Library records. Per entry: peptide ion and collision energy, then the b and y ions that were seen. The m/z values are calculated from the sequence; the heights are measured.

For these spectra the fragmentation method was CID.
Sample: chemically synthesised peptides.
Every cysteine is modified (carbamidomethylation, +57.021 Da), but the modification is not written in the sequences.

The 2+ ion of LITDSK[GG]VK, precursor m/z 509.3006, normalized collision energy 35
227.18	220	b2
246.18	20	y2
328.22	40	b3
396.22	80	y6++
443.25	30	b4
452.76	80	y7++
488.32	30	y3
575.35	60	y4
690.38	80	y5
772.42	20	b6
791.43	999	y6
871.49	50	b7
904.51	10	y7

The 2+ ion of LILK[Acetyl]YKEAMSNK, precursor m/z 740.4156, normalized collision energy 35
227.18	50	b2
261.16	40	y2
340.26	30	b3
348.19	100	y3
479.23	80	y4
510.36	80	b4
550.27	170	y5
566.83	20	b9++
570.79	230	y9++
610.34	30	b10++
627.33	999	y10++
667.36	10	b11++
673.43	80	b5
679.31	200	y6
683.87	150	y11++
801.52	30	b6
807.40	260	y7
930.57	140	b7
970.47	609	y8
1001.60	140	b8
1132.64	180	b9
1140.57	220	y9
1219.68	60	b10
1253.66	260	y10
1333.72	60	b11

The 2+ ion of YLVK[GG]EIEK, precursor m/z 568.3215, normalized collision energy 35
276.16	70	y2
277.15	470	b2
376.22	90	b3
389.24	60	y3
430.25	509	y6++
486.79	80	y7++
518.28	170	y4
618.36	100	b4
747.40	50	b5
760.42	569	y5
859.49	999	y6
860.49	440	b6
972.57	50	y7
989.53	200	b7

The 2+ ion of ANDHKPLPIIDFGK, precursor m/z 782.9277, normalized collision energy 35
351.20	130	y3
395.23	20	y7++
437.23	10	b8++
438.17	140	b4
466.23	70	y4
550.32	30	b10++
564.34	20	y10++
566.27	310	b5
579.31	60	y5
607.83	40	b11++
632.87	390	y11++
663.32	20	b6
681.36	70	b12++
690.39	40	y12++
692.40	30	y6
709.88	40	b13++
747.41	40	y13++
776.40	50	b7
789.45	90	y7
902.53	20	y8
986.54	60	b9
999.59	999	y9
1099.63	80	b10
1127.68	120	y10
1214.65	150	b11
1361.72	30	b12
1418.74	20	b13

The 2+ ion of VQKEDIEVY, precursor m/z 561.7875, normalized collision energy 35
182.08	160	y1
228.13	120	b2
281.15	170	y2
356.23	40	b3
357.20	10	b6++
410.19	70	y3
421.72	130	b7++
448.22	60	y7++
471.25	999	b8++
485.27	20	b4
512.25	30	y8++
523.28	20	y4
600.30	30	b5
713.38	210	b6
767.35	30	y6
842.43	460	b7
895.44	280	y7
941.49	470	b8
1023.50	10	y8

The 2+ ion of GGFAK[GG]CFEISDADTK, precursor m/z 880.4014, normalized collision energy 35
248.16	30	y2
262.12	20	b3
333.16	60	b4
363.19	80	y3
375.19	10	y7++
434.22	210	y4
513.24	20	y9++
549.25	160	y5
575.29	460	b5
636.28	789	y6
663.79	10	b11++
699.31	20	b12++
714.33	400	y11++
735.32	200	b6
749.37	739	y7
756.82	20	b13++
807.35	40	b14++
823.38	649	y13++
851.89	150	y14++
882.39	10	b7
1011.44	270	b8
1025.48	430	y9
1124.52	579	b9
1185.51	999	y10
1211.55	120	b10
1326.58	190	b11
1397.62	140	b12
1427.65	140	y11
1498.68	20	y12
1512.64	340	b13
1613.69	60	b14

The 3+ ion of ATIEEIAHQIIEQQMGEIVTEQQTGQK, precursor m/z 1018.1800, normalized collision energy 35
332.19	80	y3
415.22	10	b4
433.24	210	y4
544.26	60	b5
553.80	30	b10++
561.30	130	y5
610.34	20	b11++
630.83	40	y11++
657.35	10	b6
659.34	40	y12++
674.86	40	b12++
689.36	330	y6
724.86	30	y13++
728.38	30	b7
738.89	70	b13++
788.89	50	y14++
802.92	180	b14++
818.40	490	y7
852.91	110	y15++
865.44	30	b8
868.44	519	b15++
896.95	100	b16++
917.44	140	y16++
919.45	999	y8
961.47	519	b17++
973.98	60	y17++
993.50	90	b9
1030.52	10	y18++
1067.55	639	b19++
1094.55	30	y19++
1106.58	270	b10
1118.07	140	b20++
1131.60	250	y10
1182.59	270	b21++
1198.60	30	y21++
1219.67	539	b11
1246.62	270	b22++
1255.14	40	y22++
1260.64	90	y11
1310.65	589	b23++
1317.66	270	y12
1319.66	80	y23++
1348.71	300	b12
1361.17	450	b24++
1384.18	10	y24++
1389.68	120	b25++
1440.72	20	y25++
1448.70	70	y13
1453.71	300	b26++
1476.77	120	b13
1491.25	10	y26++
1576.76	20	y14
1604.83	90	b14
1735.87	50	b15
1792.89	10	b16
1833.86	20	y16
1921.93	30	b17